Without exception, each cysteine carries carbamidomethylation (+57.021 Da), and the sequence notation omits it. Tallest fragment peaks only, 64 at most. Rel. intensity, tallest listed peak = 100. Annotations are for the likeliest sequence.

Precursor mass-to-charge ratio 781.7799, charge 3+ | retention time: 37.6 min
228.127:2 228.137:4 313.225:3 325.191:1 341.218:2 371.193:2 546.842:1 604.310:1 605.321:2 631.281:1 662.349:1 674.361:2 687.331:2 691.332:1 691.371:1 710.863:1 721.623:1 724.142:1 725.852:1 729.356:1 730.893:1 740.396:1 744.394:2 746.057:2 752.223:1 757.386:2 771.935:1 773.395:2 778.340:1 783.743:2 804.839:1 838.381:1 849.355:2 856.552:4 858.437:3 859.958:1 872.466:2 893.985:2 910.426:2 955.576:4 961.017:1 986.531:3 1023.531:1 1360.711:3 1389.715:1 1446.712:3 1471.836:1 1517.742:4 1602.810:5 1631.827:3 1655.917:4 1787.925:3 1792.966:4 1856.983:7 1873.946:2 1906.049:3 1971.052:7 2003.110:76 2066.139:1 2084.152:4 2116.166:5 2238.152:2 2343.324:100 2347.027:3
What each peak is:
856.55: y8
546.84: y10 2+
1655.92: y16
1792.97: y17
1906.05: y18
2003.11: y19
2116.17: y20
228.14: b3
341.22: b4
744.39: b15 2+
1602.81: b16
858.44: b17 2+
1971.05: b20
2084.15: b21
2066.14: b21-H2O
313.23: a4
2343.32: prec
371.19: int(DIAA)
Best candidate: GGLIPLHNAASYGHVDIAALLIK
Match confidence: 99%
PTMs: none
Elemental formula: C108H175N29O29
Theoretical neutral mass: 2342.3111 Da
Explained intensity: 73%
Protein: Poly [ADP-ribose] polymerase tankyrase-1 (Tnks, Q6PFX9)
Position in protein: 862-884
Organism: Mus musculus

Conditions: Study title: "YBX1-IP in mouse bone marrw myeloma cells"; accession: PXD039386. Organism: Mus musculus. Sample conditions: material: bone marrow myeloma cells; treatment: immunoprecipitation with anti-YBX1 antibody; extract: YBX1 immunoprecipitate, in-gel trypsin digest. The peptides come from proteins digested with trypsin. Spectra were acquired by CID fragmentation; the instrument was Q Exactive HF.